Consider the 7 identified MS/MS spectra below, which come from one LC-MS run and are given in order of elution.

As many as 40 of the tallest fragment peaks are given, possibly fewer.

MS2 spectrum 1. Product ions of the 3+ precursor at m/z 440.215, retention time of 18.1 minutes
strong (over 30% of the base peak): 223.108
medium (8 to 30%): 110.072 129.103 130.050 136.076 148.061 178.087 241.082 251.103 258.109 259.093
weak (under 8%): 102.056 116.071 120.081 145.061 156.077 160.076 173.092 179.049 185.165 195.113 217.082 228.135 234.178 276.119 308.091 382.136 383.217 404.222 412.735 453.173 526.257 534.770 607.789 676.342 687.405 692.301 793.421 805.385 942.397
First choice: SYDEHAKLVQE
Posterior probability: 99%
Chemical formula: C57H87N15O21; Theoretical neutral mass: 1317.6201 Da; Intensity explained: 70%; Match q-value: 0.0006; Organism: Mus musculus; Order not fixed by the main ion series: S1-Y2, D3-E4, A6-V9
Fragment assignments:
m/z 102.056: imm E
m/z 110.072: imm H
m/z 130.050: y1-H2O
m/z 136.076: imm Y
m/z 148.061: y1
m/z 223.108: a2
m/z 228.135: int(VQ)
m/z 251.103: b2
m/z 258.109: y2-H2O
m/z 259.093: y2-NH3
m/z 276.119: y2
m/z 382.136: int(DEH)
m/z 404.222: y7-NH3²⁺
m/z 412.735: y7²⁺
m/z 453.173: int(DEHA)
m/z 526.257: y9-NH3²⁺
m/z 534.770: y9²⁺
m/z 607.789: y10-NH3²⁺
m/z 687.405: y6

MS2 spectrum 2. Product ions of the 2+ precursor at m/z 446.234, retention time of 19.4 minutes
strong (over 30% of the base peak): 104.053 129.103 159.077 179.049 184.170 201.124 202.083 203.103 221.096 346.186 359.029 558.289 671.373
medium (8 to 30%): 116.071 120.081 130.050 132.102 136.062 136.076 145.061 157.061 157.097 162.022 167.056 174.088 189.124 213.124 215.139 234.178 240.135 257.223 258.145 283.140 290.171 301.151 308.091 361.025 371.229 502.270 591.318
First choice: NSVKEIMA
Posterior probability: 98%
Chemical formula: C37H66N10O13S; Theoretical neutral mass: 890.4532 Da; Intensity explained: 32%; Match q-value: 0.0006; Organism: Mus musculus; Order not fixed by the main ion series: N1-S2, K4-E5, M7-A8
Fragment assignments:
m/z 104.053: imm M
m/z 174.088: a2
m/z 202.083: b2
m/z 221.096: y2
m/z 283.140: b3-H2O
m/z 301.151: b3
m/z 371.229: int(KEI)
m/z 502.270: int(KEIM)
m/z 558.289: b5
m/z 591.318: y5
m/z 671.373: b6

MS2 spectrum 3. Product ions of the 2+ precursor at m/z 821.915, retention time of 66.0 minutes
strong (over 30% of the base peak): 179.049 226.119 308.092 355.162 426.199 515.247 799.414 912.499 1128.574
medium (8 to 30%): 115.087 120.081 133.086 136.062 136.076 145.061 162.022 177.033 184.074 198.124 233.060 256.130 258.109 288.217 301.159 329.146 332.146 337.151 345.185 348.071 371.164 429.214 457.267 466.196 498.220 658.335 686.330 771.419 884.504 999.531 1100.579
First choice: (+42.01)-MERQVLLSEPQEAA
Posterior probability: 90%
Chemical formula: C69H115N19O25S; Theoretical neutral mass: 1641.8032 Da; Intensity explained: 54%; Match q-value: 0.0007; Organism: Mus musculus; Order not fixed by the main ion series: M1-V5, P10-A14
Fragment assignments:
m/z 329.146: int(QEA)
m/z 337.151: int(EPQ-H2O)
m/z 355.162: int(EPQ)
m/z 426.199: int(PQEA)
m/z 498.220: y5-NH3
m/z 515.247: y5
m/z 658.335: a5
m/z 686.330: b5
m/z 771.419: a6
m/z 799.414: b6
m/z 884.504: a7
m/z 912.499: b7
m/z 999.531: b8
m/z 1100.579: a9
m/z 1128.574: b9

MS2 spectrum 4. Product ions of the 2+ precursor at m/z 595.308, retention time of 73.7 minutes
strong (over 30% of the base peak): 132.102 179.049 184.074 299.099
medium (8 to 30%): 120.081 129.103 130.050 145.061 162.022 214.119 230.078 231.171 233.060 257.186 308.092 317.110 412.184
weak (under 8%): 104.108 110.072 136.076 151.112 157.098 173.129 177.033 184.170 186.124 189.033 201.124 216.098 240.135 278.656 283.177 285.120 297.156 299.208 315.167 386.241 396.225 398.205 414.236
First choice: DNSISQSIGGVI
Posterior probability: 90%
Chemical formula: C49H84N14O20; Theoretical neutral mass: 1188.5986 Da; Intensity explained: 31%; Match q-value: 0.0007; Organism: Mus musculus; Order not fixed by the main ion series: D1-N2, I4-G10
Fragment assignments:
m/z 132.102: y1
m/z 214.119: int(GGV)
m/z 230.078: b2
m/z 231.171: y2
m/z 297.156: int(NSI-H2O)
m/z 299.099: b3-H2O
m/z 315.167: int(NSI)
m/z 317.110: b3
m/z 412.184: b4-H2O

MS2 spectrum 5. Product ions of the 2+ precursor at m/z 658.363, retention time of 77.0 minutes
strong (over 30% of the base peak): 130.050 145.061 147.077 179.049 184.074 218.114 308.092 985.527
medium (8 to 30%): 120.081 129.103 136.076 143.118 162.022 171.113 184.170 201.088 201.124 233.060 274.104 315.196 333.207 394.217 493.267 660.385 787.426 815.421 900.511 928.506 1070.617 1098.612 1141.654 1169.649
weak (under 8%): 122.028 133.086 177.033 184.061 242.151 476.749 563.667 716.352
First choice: AGSRLACGVIGIAQ
Posterior probability: 90%
Chemical formula: C55H98N18O17S; Theoretical neutral mass: 1314.7078 Da; Intensity explained: 65%; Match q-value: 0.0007; Organism: Mus musculus; Order not fixed by the main ion series: A1-G8
Fragment assignments:
m/z 130.050: y1-NH3
m/z 143.118: int(IG-CO)
m/z 145.061: int(GS)
m/z 147.077: y1
m/z 171.113: int(IG)
m/z 201.088: y2-NH3
m/z 218.114: y2
m/z 242.151: int(GIA)
m/z 493.267: b11²⁺
m/z 716.352: b8
m/z 787.426: a9
m/z 815.421: b9
m/z 900.511: a10
m/z 928.506: b10
m/z 985.527: b11
m/z 1070.617: a12
m/z 1098.612: b12
m/z 1141.654: a13
m/z 1169.649: b13

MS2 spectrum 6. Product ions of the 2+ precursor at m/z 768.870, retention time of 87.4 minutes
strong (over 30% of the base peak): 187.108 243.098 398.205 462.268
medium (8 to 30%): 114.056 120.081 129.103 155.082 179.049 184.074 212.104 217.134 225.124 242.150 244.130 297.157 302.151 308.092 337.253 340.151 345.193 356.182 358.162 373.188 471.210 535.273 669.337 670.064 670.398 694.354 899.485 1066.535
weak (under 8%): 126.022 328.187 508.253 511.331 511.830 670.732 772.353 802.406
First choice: (+42.01)-AELDPFGAPAGAPGGPA
Posterior probability: 99%
Chemical formula: C69H101N17O23; Theoretical neutral mass: 1535.7256 Da; Intensity explained: 62%; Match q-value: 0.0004; Organism: Mus musculus; Order not fixed by the main ion series: P5-G7, P9-A12, P13-G14, P16-A17
Fragment assignments:
m/z 114.056: b1
m/z 120.081: imm F
m/z 155.082: int(PG)
m/z 187.108: y2
m/z 212.104: int(PGG)
m/z 243.098: b2
m/z 244.130: y3
m/z 297.157: int(GAPA)
m/z 302.151: int(PFG)
m/z 328.187: a3
m/z 340.151: int(ELD-H2O)
m/z 356.182: b3
m/z 358.162: int(ELD)
m/z 373.188: int(PFGA)
m/z 398.205: y5
m/z 471.210: b4
m/z 694.354: y9
m/z 772.353: b7
m/z 1066.535: y13

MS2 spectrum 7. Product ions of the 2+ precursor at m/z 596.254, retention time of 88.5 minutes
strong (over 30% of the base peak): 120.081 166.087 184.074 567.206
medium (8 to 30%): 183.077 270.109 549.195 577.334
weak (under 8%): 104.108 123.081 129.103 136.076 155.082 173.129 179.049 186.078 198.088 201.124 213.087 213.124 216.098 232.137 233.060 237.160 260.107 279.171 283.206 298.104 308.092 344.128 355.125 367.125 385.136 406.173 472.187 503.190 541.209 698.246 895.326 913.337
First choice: (-17.03)-QADGPDMQSLF
Posterior probability: 99%
Chemical formula: C51H74N12O19S; Theoretical neutral mass: 1190.4914 Da; Intensity explained: 59%; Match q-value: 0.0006; Organism: Mus musculus; Order not fixed by the main ion series: Q1-A2, P5-D6, Q8-S9
Fragment assignments:
m/z 120.081: imm F
m/z 155.082: a2
m/z 166.087: y1
m/z 173.129: int(SL-CO)
m/z 183.077: b2
m/z 198.088: int(QS-H2O)
m/z 201.124: int(SL)
m/z 213.087: int(PD)
m/z 216.098: int(QS)
m/z 260.107: int(MQ)
m/z 270.109: a3
m/z 279.171: y2
m/z 298.104: b3
m/z 344.128: int(PDM)
m/z 355.125: b4
m/z 385.136: int(DGPD)
m/z 472.187: int(PDMQ)
m/z 549.195: b6-H2O
m/z 567.206: b6
m/z 698.246: b7
m/z 895.326: b9-H2O
m/z 913.337: b9

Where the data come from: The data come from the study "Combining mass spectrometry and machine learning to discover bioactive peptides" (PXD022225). Organism: Mus musculus. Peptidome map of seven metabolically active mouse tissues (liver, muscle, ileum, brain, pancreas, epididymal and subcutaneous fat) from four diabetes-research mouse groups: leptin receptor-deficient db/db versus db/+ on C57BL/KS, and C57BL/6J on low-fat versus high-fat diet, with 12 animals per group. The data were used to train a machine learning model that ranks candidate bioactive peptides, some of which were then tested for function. Take into account that no protease digestion was applied to these peptides. Method used for fragmentation: HCD.